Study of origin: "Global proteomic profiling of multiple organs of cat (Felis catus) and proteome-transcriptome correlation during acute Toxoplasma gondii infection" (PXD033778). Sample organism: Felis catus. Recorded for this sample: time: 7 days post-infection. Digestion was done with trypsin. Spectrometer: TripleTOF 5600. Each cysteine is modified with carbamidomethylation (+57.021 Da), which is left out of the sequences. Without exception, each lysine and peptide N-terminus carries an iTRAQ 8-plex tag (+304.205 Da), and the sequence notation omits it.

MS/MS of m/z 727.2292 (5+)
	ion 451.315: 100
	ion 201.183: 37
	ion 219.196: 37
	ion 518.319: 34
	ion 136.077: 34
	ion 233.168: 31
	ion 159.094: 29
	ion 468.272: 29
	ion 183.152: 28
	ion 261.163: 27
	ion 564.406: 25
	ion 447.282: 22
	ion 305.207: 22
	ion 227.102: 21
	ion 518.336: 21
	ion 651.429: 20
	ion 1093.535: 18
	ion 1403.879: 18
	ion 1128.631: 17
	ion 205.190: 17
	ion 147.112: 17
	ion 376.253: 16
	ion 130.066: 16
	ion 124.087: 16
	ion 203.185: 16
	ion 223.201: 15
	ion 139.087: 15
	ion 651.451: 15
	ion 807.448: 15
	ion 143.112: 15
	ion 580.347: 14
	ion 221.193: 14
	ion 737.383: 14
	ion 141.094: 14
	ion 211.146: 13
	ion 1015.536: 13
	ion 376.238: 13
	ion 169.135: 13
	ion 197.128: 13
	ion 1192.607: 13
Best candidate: AAAPVASVKPEYVTVPVSGTTAYISLK (highly likely)
PTMs: only the fixed ones
Formula: C146[13C]21H275N38[15N]3O47
Error: +2.5 ppm
Bond coverage: 7 of 26
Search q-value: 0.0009
Organism: Felis catus
Precursor neutral mass: 3631.110 Da
Fragment ions: Y immonium = 136.077, b1 = 376.253, b2 = 447.282, y1 = 451.315, b3 = 518.319, y2 = 564.406, y3 = 651.429, b9 = 1403.879